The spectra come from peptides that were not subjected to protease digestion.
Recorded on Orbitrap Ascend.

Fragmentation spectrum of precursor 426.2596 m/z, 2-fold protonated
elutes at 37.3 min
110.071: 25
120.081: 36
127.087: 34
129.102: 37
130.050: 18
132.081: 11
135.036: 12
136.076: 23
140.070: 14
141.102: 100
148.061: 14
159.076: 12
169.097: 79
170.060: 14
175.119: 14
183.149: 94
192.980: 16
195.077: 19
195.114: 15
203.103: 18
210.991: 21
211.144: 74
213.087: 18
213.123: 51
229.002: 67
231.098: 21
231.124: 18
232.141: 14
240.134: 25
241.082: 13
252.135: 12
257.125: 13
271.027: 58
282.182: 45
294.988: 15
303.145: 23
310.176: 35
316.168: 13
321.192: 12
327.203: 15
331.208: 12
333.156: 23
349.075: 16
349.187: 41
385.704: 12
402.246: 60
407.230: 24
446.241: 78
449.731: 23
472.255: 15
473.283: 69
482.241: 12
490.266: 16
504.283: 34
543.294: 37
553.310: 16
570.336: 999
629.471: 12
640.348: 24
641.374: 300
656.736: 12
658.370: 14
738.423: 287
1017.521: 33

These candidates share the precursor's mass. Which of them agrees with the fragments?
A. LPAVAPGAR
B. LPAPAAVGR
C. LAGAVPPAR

B
Count the b and y ions that match: 7 for A, 11 for B and 2 for C.

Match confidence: 99%
Labelled peaks: 570.336: y6, 641.374: y7, 738.423: y8, 141.102: internal PA-CO, 183.149: a2, 169.097: internal PA, 211.144: b2, 473.283: y5, 402.246: y4, 282.182: b3, 240.134: internal APA, 553.310: y6-NH3, 175.119: y1, 232.141: y2, 331.208: y3, 321.192: y7++